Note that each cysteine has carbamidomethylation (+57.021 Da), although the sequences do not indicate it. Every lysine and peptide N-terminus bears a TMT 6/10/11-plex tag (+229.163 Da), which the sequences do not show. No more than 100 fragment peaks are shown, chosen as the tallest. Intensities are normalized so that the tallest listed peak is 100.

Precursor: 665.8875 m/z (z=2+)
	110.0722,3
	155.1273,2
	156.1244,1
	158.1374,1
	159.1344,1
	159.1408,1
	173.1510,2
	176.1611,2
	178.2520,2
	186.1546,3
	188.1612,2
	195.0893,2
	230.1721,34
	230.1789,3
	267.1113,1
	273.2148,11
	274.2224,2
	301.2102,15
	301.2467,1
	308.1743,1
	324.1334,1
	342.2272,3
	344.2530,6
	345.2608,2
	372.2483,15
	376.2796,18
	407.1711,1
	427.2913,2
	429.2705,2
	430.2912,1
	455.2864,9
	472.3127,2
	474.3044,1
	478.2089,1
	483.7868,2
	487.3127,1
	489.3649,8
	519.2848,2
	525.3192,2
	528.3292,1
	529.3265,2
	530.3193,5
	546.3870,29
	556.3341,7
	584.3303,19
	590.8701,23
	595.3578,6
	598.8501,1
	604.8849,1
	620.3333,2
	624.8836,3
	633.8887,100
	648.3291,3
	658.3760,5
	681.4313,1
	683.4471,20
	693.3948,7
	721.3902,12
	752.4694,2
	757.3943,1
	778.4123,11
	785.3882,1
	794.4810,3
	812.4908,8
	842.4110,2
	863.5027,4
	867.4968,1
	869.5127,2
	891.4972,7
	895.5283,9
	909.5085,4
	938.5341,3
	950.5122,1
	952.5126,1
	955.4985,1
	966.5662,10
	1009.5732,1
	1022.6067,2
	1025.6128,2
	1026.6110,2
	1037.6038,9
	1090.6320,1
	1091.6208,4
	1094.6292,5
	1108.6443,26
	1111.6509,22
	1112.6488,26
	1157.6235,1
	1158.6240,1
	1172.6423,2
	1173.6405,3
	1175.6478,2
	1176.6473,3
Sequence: AAM[+15.9949]EHGLK (high)
Formula: C52[13C]8H101N13[15N]2O16S
Precursor error: +9.3 ppm
Matched intensity: 61%
Bond coverage: 7 of 7
From protein: Small ribosomal subunit protein uS11 (rpsK, B8G1Z2)
Protein positions: 73-80
Observed mass: 1329.760 Da
Residues whose order the peaks leave open: none
Assigned peaks: imm H at 110.07, whole tag at 230.17, a1 at 273.21, b1 at 301.21, internal HGL at 308.17, internal EHG at 324.13, y4²⁺ at 342.23, a2 at 344.25, b2 at 372.25, y1 at 376.28, b3-CH4SO at 455.29, y2 at 489.36, b3 at 519.28, y3 at 546.39, b4-CH4SO at 584.33, a4 at 620.33, prec-CH4SO²⁺ at 633.89, b4 at 648.33, y4 at 683.45, b5-CH4SO at 721.39, a5 at 757.39, b6-CH4SO at 778.41, b5 at 785.39, y5-H2O at 794.48, y5 at 812.49, b6 at 842.41, b7-CH4SO at 891.50, y6-CH4SO at 895.53, b7 at 955.50, y7-CH4SO at 966.57

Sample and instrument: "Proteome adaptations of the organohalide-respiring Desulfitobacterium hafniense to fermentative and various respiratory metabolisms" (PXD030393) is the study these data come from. The sample was obtained from Desulfitobacterium hafniense DCB-2. The sample: strain: DCB-2; material: cells; extract: OFF-Gel peptide fraction; fraction: 09. The sample was digested using trypsin. Mass spectrometer Orbitrap Fusion Lumos, fragmentation HCD.